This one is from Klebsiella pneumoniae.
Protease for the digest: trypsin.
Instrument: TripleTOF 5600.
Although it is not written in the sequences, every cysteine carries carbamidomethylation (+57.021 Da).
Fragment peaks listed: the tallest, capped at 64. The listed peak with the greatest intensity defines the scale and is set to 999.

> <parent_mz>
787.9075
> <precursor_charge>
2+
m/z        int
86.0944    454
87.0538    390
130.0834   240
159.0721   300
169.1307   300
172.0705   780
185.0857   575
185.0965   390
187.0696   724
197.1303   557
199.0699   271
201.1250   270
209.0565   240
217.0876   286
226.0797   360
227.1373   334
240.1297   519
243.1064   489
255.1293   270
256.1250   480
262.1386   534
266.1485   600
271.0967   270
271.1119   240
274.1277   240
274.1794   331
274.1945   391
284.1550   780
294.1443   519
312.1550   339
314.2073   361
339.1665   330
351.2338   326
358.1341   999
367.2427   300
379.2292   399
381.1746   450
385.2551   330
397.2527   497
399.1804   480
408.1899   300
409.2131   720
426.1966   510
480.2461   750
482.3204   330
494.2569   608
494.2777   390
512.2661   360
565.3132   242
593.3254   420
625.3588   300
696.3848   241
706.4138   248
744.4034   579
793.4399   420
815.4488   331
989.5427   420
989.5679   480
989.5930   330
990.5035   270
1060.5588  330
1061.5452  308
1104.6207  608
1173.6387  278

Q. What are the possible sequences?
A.
1. DANGIDPVSLIAFDK (99%)

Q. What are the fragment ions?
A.
262.1386	y2
409.2131	y3
480.2461	y4
593.3254	y5
706.4138	y6
793.4399	y7
989.5679	y9
187.0696	b2
358.1341	b4
243.1064	int(ANG)
312.1550	int(DPV)
314.2073	int(SLI)
86.0944	immonium L/I
87.0538	immonium N